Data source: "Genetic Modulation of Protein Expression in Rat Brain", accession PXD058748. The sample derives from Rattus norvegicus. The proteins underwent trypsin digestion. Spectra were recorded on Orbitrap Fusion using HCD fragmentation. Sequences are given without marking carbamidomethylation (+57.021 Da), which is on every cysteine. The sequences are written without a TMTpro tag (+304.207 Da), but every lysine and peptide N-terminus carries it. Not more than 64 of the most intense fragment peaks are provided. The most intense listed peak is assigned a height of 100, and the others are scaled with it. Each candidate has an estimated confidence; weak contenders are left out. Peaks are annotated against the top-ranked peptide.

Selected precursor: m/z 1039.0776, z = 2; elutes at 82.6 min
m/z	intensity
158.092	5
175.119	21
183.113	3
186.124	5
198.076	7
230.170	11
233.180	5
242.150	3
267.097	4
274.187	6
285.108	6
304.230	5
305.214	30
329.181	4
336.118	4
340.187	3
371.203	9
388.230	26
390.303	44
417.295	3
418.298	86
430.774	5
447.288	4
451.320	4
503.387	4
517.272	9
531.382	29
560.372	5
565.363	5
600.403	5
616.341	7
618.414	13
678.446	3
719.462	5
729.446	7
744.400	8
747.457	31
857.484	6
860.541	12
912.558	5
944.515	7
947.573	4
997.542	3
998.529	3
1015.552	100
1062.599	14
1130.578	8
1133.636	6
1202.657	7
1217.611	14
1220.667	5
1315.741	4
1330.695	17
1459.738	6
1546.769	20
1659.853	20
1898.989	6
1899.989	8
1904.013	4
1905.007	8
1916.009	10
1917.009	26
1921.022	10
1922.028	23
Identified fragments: 1015.552 y9; 418.298 b1; 390.303 a1; 747.457 b4; 305.214 intact tag; 531.382 b2; 388.230 y3; 175.119 y1; 1659.853 y15; 1546.769 y14; 1330.695 y12; 1217.611 y11; 1062.599 b7; 618.414 b3; 860.541 b5; 371.203 y3-NH3; 517.272 y4; 1130.578 y10; 744.400 y6; 729.446 b4-H2O; 616.341 y5; 944.515 y8; 1202.657 b9-H2O; 857.484 y7; 1459.738 y13; 1133.636 b8; 274.187 y2; 1220.667 b9; 600.403 b3-H2O; 719.462 a4; 158.092 y1-NH3; 503.387 a2; 1315.741 b10-H2O; 947.573 b6; 329.181 int(SIQ); 997.542 y9-H2O; 242.150 int(IQ); 998.529 y9-NH3
Proposed peptide: LLSELSDASIQVENVR
Probability: 0.99
Modifications: only the fixed ones; Chemical formula: C83[13C]7H154N22[15N]2O31; Monoisotopic mass: 2076.1387 Da; Precursor mass error: +0.9 ppm; Bond coverage: 15 of 15; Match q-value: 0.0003; Species: Rattus norvegicus; Order not fixed by the main ion series: none